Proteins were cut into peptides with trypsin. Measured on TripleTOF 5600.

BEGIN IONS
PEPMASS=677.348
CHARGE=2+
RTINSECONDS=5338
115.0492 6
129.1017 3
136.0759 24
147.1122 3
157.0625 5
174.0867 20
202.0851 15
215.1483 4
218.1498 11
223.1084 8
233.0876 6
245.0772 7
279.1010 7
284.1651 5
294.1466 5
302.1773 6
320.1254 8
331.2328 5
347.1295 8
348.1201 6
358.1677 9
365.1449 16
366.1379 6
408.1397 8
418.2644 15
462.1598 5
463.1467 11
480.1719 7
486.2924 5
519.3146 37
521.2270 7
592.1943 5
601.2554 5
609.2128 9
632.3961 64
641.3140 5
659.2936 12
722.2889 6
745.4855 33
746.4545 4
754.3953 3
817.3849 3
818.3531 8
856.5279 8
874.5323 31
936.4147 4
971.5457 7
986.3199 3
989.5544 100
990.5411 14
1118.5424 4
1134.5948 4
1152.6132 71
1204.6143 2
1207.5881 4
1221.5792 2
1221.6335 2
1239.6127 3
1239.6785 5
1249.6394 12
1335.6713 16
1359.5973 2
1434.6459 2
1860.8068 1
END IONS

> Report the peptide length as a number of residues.
Residue count: 12.

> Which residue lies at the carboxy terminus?
Lysine (K)

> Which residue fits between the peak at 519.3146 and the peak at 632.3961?
The two peaks differ by 113.0815; this matches leucine or isoleucine (L/I), residue mass 113.0841.

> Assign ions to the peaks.
y1 (147.1122); y2 (218.1498); y3 (331.2328); y4 (418.2644); y5 (519.3146); y6 (632.3961); y7 (745.4855); y8 (874.5323); y9 (989.5544); y10 (1152.6132); b2 (202.0851); b3 (365.1449); b4 (480.1719); b5 (609.2128); b6 (722.2889); b8 (936.4147); b11 (1207.5881); y1-18 (129.1017); y8-18 (856.5279); y9-18 (971.5457); y10-18 (1134.5948); y11-18 (1221.6335); b3-18 (347.1295); b3-17 (348.1201); b4-18 (462.1598); b4-17 (463.1467); b5-17 (592.1943); b7-18 (817.3849); b7-17 (818.3531); b10-18 (1118.5424); a2 (174.0867); internal DE (245.0772); internal YDE (408.1397); internal YDEI (521.2270); imm(Y) (136.0759)

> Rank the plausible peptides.
- NSYDEILTSLAK 0.99

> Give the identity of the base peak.
Ion y9 is the peak at m/z 989.5544: the last 9 residues (DEILTSLAK), charge 1+.

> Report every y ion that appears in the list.
y1, y2, y3, y4, y5, y6, y7, y8, y9 and y10.

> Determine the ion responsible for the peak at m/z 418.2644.
m/z 418.2644 is assigned as y4, that is, the last 4 residues (SLAK), charge 1+.

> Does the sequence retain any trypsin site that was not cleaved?
None were missed.